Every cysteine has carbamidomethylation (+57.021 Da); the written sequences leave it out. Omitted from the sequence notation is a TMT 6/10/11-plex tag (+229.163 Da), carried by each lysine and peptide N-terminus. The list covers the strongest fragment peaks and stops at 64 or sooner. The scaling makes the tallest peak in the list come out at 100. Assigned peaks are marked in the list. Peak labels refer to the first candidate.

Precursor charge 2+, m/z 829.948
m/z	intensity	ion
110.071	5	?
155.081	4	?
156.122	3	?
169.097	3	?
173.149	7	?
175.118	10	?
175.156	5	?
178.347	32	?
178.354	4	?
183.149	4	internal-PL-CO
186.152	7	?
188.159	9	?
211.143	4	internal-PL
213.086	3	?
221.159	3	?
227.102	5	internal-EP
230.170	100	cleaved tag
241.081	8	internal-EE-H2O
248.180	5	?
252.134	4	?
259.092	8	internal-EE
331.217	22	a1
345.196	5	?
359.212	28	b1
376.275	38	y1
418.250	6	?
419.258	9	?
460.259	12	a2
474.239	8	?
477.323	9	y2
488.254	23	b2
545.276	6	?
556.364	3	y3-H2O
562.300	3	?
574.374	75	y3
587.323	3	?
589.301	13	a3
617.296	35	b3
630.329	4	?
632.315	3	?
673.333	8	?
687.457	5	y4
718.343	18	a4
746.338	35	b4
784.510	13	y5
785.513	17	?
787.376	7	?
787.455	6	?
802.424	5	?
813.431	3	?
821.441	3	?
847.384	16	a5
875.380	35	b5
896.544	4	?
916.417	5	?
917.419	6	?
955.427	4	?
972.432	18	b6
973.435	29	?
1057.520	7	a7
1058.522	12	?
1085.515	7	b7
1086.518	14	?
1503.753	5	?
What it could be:
1. EEEEEPLPTK [99%]
Mods: only the fixed ones; Elemental formula: C67[13C]8H121N13[15N]2O26; Bond coverage: 9 of 9; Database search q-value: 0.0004; Protein's organism: Homo sapiens; Observed mass: 1657.881 Da

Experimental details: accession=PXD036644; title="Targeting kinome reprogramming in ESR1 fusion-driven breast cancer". Organisms in this study: Homo sapiens and Mus musculus. Experimental condition: material: patient-derived xenograft tumor; clinical group: ER-positive breast cancer; fraction: 04. The peptides come from proteins digested with trypsin. Peptides were fragmented with HCD and the spectra were recorded on LTQ Orbitrap.